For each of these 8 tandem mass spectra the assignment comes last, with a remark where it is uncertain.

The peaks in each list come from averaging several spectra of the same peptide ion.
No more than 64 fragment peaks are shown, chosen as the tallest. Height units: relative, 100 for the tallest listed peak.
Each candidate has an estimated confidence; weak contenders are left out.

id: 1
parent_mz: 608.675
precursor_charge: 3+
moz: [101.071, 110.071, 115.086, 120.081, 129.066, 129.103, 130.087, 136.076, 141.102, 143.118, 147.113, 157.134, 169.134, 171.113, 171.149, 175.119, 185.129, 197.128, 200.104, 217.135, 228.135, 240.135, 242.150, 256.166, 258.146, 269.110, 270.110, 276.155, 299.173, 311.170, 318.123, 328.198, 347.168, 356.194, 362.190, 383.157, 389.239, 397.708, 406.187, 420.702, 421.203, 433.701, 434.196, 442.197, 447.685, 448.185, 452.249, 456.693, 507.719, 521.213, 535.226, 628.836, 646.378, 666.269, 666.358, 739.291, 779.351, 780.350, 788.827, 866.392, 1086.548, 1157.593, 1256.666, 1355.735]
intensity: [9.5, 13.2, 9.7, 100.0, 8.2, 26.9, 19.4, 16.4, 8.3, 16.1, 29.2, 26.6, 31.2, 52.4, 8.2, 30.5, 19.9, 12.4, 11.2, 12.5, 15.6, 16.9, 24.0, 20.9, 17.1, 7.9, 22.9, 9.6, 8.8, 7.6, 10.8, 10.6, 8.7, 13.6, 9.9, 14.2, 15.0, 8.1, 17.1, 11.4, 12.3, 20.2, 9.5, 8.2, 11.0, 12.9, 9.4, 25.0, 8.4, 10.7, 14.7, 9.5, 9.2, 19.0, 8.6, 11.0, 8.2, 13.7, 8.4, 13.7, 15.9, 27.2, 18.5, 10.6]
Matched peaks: 129.10 -> y1-H2O, 130.09 -> y1-NH3, 147.11 -> y1, 258.15 -> y2-H2O, 276.16 -> y2, 389.24 -> y3, 646.38 -> y6
Match: [+58.0055]-ALAINLVDPAAAGTVIEK
P(correct): 60%
Other contenders: another sequence or form, 40%

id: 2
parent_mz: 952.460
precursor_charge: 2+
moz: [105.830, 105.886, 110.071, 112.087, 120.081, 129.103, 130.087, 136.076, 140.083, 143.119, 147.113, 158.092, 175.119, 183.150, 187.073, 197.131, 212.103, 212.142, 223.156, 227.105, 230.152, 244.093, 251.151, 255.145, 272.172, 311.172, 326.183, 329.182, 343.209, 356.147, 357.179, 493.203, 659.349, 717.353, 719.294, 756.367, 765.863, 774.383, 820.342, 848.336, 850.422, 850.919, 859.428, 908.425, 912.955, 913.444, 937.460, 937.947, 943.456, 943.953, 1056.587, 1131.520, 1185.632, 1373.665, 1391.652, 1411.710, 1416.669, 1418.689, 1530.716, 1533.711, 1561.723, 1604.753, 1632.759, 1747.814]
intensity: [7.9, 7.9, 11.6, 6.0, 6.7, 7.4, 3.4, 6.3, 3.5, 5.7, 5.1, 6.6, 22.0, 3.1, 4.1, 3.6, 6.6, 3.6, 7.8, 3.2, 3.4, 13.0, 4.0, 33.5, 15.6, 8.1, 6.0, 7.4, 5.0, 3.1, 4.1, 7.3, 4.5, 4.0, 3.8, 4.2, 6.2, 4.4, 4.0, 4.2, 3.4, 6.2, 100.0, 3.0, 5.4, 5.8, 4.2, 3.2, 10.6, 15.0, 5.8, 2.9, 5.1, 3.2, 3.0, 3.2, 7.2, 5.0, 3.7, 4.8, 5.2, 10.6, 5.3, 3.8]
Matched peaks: 112.09 -> immonium R-NH3, 158.09 -> y1-NH3, 175.12 -> y1, 255.15 -> y2-NH3, 272.17 -> y2, 311.17 -> internal AAAP, 326.18 -> y3-NH3, 343.21 -> y3, 356.15 -> internal PEE, 493.20 -> b5, 659.35 -> y7, 719.29 -> b7, 756.37 -> y8-NH3, 820.34 -> a8, 848.34 -> b8, 908.43 -> y18-NH3^2, 943.46 -> parent-H2O^2, 943.95 -> parent-NH3^2, 1056.59 -> y11, 1131.52 -> b11, 1185.63 -> y12, 1411.71 -> y14, 1533.71 -> a16, 1561.72 -> b16, 1604.75 -> a17, 1632.76 -> b17
Match: ADGINPEELLGNSSAAAPR + a sodium ion in place of a proton (+21.982 Da) (site open)
P(correct): 90%

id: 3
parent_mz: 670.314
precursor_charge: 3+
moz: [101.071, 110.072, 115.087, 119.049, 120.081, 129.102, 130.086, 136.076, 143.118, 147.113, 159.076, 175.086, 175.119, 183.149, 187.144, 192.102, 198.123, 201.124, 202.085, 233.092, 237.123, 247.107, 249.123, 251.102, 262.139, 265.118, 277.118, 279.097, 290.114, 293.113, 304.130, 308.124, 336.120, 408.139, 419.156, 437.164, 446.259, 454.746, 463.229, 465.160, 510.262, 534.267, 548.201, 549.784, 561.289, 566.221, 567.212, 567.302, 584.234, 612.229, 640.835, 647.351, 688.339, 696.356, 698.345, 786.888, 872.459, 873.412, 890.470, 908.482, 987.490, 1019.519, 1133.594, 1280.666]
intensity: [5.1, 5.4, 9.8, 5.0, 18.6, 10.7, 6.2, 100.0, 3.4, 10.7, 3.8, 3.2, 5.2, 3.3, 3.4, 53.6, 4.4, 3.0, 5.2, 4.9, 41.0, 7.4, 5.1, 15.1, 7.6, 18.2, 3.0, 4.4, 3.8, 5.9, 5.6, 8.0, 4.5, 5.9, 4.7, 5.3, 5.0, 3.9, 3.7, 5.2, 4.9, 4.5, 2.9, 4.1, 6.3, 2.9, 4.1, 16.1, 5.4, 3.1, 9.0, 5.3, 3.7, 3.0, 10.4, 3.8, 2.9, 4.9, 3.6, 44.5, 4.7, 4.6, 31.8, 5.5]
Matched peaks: 101.07 -> immonium Q, 110.07 -> immonium H, 120.08 -> immonium F, 129.10 -> y1-H2O, 130.09 -> y1-NH3, 136.08 -> immonium Y, 147.11 -> y1, 159.08 -> internal TG, 237.12 -> a2, 247.11 -> b2-H2O, 249.12 -> internal EF-CO, 251.10 -> internal N[+0.9840]Y-CO, 262.14 -> y2, 265.12 -> b2, 277.12 -> internal EF, 279.10 -> internal N[+0.9840]Y, 293.11 -> internal YE, 304.13 -> b3-H2O, 336.12 -> internal GN[+0.9840]Y, 408.14 -> internal N[+0.9840]YE, 419.16 -> b4-H2O, 437.16 -> b4, 446.26 -> y4, 454.75 -> y8^2, 463.23 -> internal PLHD, 465.16 -> internal GN[+0.9840]YE, 510.26 -> y9-NH3^2, 534.27 -> internal PLHDA, 561.29 -> y5, 567.30 -> y10^2, 640.84 -> y11^2, 647.35 -> internal PLHDAL, 688.34 -> internal PQPLHD, 696.36 -> y12-H2O^2, 698.35 -> y6, 786.89 -> y13^2, 890.47 -> y8-H2O, 908.48 -> y8, 1019.52 -> y9-NH3, 1133.59 -> y10, 1280.67 -> y11
Match: YTGN[+0.9840]YEFPQPLHDALDK
P(correct): 99%

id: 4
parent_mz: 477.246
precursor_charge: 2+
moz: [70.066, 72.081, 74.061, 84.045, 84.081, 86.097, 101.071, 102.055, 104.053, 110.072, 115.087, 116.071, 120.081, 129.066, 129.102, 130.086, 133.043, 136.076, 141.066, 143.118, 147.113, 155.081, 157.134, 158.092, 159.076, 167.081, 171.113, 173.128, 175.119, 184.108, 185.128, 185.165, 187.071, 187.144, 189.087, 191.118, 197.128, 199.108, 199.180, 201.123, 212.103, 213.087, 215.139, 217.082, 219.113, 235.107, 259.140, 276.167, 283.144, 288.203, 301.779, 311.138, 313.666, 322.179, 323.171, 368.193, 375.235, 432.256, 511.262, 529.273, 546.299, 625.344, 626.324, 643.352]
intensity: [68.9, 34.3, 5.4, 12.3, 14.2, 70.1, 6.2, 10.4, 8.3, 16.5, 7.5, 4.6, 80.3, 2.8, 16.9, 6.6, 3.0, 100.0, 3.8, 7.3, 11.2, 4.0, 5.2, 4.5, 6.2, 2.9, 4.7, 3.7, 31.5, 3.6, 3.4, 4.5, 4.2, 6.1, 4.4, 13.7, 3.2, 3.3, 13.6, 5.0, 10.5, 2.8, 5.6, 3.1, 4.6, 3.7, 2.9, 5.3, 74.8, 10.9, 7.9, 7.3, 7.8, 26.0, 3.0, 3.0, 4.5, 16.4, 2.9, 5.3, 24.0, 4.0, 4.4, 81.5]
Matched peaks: 70.07 -> immonium P, 72.08 -> immonium V, 74.06 -> immonium T, 120.08 -> immonium F, 136.08 -> immonium Y, 158.09 -> y1-NH3, 173.13 -> internal VT-CO, 175.12 -> y1, 184.11 -> internal PN-CO, 201.12 -> internal VT, 212.10 -> internal PN, 259.14 -> y2-NH3, 276.17 -> y2, 283.14 -> a2, 311.14 -> b2, 313.67 -> y6-NH3^2, 322.18 -> y6^2, 368.19 -> internal PNGV, 375.24 -> y3, 432.26 -> y4, 529.27 -> y5-NH3, 546.30 -> y5, 625.34 -> y6-H2O, 626.32 -> y6-NH3, 643.35 -> y6
Match: YFPNGVTR
P(correct): 99%

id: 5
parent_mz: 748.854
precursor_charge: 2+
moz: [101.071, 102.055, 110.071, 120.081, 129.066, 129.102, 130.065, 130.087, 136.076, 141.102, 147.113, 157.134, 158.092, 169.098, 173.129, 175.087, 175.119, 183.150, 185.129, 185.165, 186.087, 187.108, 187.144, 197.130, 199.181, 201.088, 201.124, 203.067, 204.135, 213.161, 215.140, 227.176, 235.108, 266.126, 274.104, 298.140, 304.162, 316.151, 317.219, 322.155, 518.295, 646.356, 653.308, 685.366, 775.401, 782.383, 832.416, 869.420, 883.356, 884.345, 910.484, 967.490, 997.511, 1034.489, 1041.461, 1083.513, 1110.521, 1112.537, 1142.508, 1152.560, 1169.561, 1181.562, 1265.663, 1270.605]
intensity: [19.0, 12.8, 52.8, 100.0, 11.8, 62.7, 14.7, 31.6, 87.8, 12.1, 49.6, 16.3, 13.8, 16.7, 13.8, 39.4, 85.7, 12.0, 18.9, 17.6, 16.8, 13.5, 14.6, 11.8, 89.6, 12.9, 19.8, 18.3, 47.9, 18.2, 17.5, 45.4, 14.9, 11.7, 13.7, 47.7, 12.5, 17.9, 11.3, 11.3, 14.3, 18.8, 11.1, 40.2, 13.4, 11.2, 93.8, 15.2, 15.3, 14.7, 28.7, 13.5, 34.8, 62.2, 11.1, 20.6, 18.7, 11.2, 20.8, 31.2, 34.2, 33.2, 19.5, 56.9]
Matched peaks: 101.07 -> immonium Q, 102.06 -> immonium E, 120.08 -> immonium F, 158.09 -> y1-NH3, 175.12 -> y1, 203.07 -> b2, 298.14 -> b3-H2O, 304.16 -> y2, 316.15 -> b3, 518.30 -> y4, 646.36 -> y5, 775.40 -> y6, 832.42 -> y7, 1034.49 -> y8, 1181.56 -> y9
Match: DSLFW[+15.9949]GEQTIER
P(correct): 99%

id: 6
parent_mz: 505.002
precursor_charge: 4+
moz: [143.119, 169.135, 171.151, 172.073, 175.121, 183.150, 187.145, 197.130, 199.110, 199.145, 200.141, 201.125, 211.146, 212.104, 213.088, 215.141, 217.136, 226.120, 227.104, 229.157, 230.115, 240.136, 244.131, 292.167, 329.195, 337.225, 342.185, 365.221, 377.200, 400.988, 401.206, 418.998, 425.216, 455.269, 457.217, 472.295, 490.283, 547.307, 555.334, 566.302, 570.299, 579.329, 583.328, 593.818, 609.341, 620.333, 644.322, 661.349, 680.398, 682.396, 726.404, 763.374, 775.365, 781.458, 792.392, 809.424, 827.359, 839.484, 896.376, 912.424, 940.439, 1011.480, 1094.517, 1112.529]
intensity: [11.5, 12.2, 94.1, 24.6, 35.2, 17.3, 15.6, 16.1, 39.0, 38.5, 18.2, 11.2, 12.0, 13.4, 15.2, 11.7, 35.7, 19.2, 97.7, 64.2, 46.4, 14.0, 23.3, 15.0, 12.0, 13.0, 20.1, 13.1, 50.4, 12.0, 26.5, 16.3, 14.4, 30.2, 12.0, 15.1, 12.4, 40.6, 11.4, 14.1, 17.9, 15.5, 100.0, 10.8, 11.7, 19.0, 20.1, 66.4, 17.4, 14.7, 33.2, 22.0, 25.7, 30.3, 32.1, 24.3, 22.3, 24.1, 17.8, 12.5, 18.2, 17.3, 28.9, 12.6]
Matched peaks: 171.15 -> a2, 175.12 -> y1, 199.15 -> b2, 377.20 -> y3, 490.28 -> y4, 547.31 -> y5, 644.32 -> y6-NH3, 661.35 -> y6, 775.37 -> y7-NH3, 792.39 -> y7, 827.36 -> b8, 940.44 -> b9, 1011.48 -> b10, 1094.52 -> b11-H2O, 1112.53 -> b11
Match: VVGDHMGMLATIMNGLAMR
P(correct): 99%

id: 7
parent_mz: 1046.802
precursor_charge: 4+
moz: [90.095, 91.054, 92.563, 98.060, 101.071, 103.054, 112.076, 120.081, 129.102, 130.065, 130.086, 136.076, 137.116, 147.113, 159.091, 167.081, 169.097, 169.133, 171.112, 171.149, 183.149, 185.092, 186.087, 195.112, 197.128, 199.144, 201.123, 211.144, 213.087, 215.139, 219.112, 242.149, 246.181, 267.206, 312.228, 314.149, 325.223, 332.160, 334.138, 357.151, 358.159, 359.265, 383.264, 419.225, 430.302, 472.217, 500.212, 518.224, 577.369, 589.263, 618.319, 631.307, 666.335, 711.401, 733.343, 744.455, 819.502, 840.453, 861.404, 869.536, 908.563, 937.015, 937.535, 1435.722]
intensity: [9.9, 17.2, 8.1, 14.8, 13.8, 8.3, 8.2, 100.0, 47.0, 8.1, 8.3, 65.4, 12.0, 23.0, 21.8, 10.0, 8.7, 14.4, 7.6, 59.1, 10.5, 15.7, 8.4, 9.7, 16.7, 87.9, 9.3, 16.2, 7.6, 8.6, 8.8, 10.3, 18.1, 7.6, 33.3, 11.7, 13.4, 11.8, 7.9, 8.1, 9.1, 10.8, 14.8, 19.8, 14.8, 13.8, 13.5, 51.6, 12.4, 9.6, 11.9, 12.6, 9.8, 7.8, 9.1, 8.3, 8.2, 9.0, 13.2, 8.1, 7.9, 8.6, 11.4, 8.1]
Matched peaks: 101.07 -> immonium Q, 120.08 -> immonium F, 129.10 -> y1-H2O, 130.09 -> y1-NH3, 136.08 -> immonium Y, 147.11 -> y1, 167.08 -> internal PS-H2O, 169.10 -> internal AP, 169.13 -> internal PV-CO, 171.15 -> a2, 183.15 -> internal LP-CO, 185.09 -> internal PS, 197.13 -> internal PV, 199.14 -> b2, 201.12 -> internal LS, 211.14 -> internal LP, 219.11 -> internal FA, 242.15 -> internal QL, 246.18 -> y2, 312.23 -> b3, 314.15 -> internal PSF-H2O, 325.22 -> internal PVK, 332.16 -> internal PSF, 334.14 -> internal FAD, 357.15 -> internal NNQ, 358.16 -> internal DEL, 359.27 -> y3, 383.26 -> b4, 430.30 -> y4, 518.22 -> internal PSFAD, 577.37 -> y5, 631.31 -> internal PSFADI, 666.34 -> y12-NH3^2, 819.50 -> y7, 937.02 -> y17^2, 1435.72 -> y13
Match: VVIAPSFADIFYGN[+0.9840]SFNNQLLPVKLSDAEVDELFALVK
P(correct): 30%
Other contenders: VVIAPSFADIFYGNSFN[+0.9840]NQLLPVKLSDAEVDELFALVK, 30%; VVIAPSFADIFYGNSFNN[+0.9840]QLLPVKLSDAEVDELFALVK, 30%; another sequence or form, 10%
Same sequence; the site is what is uncertain.

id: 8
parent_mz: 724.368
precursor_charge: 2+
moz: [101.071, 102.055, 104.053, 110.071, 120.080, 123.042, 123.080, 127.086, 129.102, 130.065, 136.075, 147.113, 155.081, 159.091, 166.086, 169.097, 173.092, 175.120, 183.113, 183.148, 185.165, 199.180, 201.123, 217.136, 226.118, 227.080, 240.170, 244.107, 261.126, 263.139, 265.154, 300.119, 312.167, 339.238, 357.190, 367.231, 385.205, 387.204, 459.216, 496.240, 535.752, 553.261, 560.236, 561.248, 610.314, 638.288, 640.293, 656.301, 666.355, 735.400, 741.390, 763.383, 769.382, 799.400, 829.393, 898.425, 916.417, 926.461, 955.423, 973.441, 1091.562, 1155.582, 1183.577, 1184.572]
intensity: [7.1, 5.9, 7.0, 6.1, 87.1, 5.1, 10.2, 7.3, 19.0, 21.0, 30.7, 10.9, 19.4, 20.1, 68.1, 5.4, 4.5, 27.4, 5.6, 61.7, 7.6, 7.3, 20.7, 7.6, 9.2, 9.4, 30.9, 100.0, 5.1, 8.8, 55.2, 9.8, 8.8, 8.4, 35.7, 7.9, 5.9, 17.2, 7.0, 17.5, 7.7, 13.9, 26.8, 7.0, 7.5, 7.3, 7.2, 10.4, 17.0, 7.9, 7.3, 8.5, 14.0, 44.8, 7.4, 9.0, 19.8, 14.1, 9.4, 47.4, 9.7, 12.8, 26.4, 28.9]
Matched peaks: 104.05 -> immonium M, 120.08 -> immonium F, 127.09 -> internal GP-CO, 155.08 -> internal GP, 159.09 -> immonium W, 166.09 -> y1, 244.11 -> b2, 261.13 -> internal LM[+15.9949], 265.15 -> y2, 300.12 -> internal PSD, 357.19 -> b3, 367.23 -> internal GPIV, 560.24 -> internal PSDLM[+15.9949], 561.25 -> internal PSDLM[+15.9949]+i, 638.29 -> b6-H2O, 656.30 -> b6, 741.39 -> a7, 769.38 -> b7, 916.42 -> b8, 955.42 -> b9-H2O, 973.44 -> b9, 1155.58 -> a11, 1183.58 -> b11, 1184.57 -> b11+i
Match: WGLPSDLM[+15.9949]GPIVF
P(correct): 99%

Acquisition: Sample organism: Escherichia coli. Ion dissociation was performed by HCD.